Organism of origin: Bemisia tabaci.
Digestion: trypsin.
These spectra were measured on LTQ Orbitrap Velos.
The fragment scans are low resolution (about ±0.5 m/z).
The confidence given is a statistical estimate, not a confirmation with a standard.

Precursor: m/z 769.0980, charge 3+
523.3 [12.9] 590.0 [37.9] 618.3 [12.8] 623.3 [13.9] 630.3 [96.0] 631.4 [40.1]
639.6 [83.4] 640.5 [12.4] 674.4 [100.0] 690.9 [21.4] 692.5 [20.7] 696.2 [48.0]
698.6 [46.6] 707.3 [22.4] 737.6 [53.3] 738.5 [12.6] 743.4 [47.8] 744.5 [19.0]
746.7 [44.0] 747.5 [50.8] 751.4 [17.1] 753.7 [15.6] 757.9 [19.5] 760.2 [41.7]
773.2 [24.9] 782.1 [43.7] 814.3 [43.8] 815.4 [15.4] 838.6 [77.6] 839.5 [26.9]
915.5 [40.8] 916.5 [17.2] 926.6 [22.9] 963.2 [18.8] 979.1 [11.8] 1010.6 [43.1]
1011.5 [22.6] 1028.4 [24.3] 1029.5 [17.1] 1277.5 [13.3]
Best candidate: VIHTLDDRDLVITAIPGEVTK
Confidence in the match: fairly confident
Close rivals: n/a
Modified residues: none | Theoretical neutral mass: 2304.2689 Da | Mass error: +1.4 ppm | Bond coverage: 7 of 20 | Species: Bemisia tabaci | Residues the ladder does not order: V1-I2, H3-L10, P16-K21
Identified fragments: b10^2 at 590.0 | y6 at 630.3 | y6 13C at 631.4 | b11^2 at 639.6 | b12^2 at 696.2 | y19^3 at 698.6 | y7 at 743.4 | y7 13C at 744.5 | b13^2 at 746.7 | b14^2 at 782.1 | y8 or y15^2 at 814.3 | b15^2 at 838.6 | y9 at 915.5 | y9 13C at 916.5 | y10 at 1028.4 | b11 at 1277.5